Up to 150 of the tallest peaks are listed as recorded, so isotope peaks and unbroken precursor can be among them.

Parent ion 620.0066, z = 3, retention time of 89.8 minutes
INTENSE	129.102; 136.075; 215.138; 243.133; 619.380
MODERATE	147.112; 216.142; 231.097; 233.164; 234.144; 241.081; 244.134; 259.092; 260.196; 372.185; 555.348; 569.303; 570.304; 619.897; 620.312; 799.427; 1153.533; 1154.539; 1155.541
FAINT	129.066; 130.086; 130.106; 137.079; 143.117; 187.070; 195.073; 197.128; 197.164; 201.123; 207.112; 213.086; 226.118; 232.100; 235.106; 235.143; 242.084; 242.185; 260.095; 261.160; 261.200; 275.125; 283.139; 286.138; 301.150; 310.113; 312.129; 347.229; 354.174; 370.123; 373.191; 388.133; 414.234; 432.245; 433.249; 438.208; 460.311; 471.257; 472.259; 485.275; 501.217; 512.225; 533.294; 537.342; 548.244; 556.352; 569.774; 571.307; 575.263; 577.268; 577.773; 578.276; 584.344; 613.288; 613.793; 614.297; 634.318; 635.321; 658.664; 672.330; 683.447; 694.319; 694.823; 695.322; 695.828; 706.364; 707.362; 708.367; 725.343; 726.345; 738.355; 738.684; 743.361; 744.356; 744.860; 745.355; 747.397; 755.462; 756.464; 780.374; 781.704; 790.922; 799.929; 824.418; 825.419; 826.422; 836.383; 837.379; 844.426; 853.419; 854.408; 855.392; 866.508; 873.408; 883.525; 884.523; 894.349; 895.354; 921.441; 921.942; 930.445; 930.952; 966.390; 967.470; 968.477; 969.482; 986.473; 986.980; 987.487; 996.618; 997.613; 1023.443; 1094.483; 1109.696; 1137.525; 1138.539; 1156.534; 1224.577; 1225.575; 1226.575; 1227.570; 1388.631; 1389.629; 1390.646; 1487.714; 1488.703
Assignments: 147.112 [y1], 234.144 [y2], 347.229 [y3], 460.311 [y4], 799.427 [y14^2], 261.160 [b2], 129.102 [y1-H2O], 130.086 [y1-NH3], 790.922 [y14-NH3^2], 1154.539 [b10-NH3], 577.773 [b10-NH3^2], 233.164 [a2], 130.106 [y1-H2O+i], 578.276 [b10-NH3^2+i], 799.929 [y14^2+i], 1155.541 [b10-NH3+i]
Top hit: FLSSHLNKEDNILISK
Assignment confidence: probable, 90%
Modifications: none
Calculated monoisotopic mass: 1856.9996 Da
Cleavages seen: 5 of 15
Source protein: tRNA-dihydrouridine(47) synthase [NAD(P)(+)] (DUS3, Q06053)
Position in protein: 157-172
Taxon: Saccharomyces cerevisiae

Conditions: This sample is of Saccharomyces cerevisiae origin. Recorded for this sample: material: whole cell lysate, affinity pulldown eluate; medium: YPD; time: mid-exponential phase. Enzyme: trypsin. Data acquired on Q Exactive.